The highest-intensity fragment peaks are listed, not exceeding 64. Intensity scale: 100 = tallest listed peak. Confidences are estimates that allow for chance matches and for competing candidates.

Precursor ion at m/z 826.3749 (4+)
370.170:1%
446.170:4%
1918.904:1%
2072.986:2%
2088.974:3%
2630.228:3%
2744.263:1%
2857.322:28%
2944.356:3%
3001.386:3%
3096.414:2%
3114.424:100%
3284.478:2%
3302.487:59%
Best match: GM[+15.9949]PGSP[+15.9949]GGP[+15.9949]GSDGKPGPP[+15.9949]GSQGESGRP[+15.9949]GPP[+15.9949]GPSGPR
Posterior probability: 0.15
Could also be: GMP[+15.9949]GSP[+15.9949]GGP[+15.9949]GSDGKPGPP[+15.9949]GSQGESGRP[+15.9949]GP[+15.9949]PGPSGPR (0.15)
Matched peaks for the first candidate:
3302.487	precursor
2857.322	y31
446.170	b5
2944.356	y32
2630.228	y28
3001.386	y33
2072.986	y22
1918.904	y20
2744.263	y30

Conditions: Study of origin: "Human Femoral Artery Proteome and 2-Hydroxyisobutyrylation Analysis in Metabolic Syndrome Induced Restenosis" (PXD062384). Biological source: Homo sapiens. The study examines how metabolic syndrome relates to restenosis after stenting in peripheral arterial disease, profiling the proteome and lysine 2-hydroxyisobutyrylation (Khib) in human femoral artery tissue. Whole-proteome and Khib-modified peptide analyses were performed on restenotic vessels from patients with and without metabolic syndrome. Digestion was done with trypsin. The mass spectrometer was timsTOF Pro. Multiply charged fragments may be listed at their singly charged m/z, since the data were charge-deconvoluted.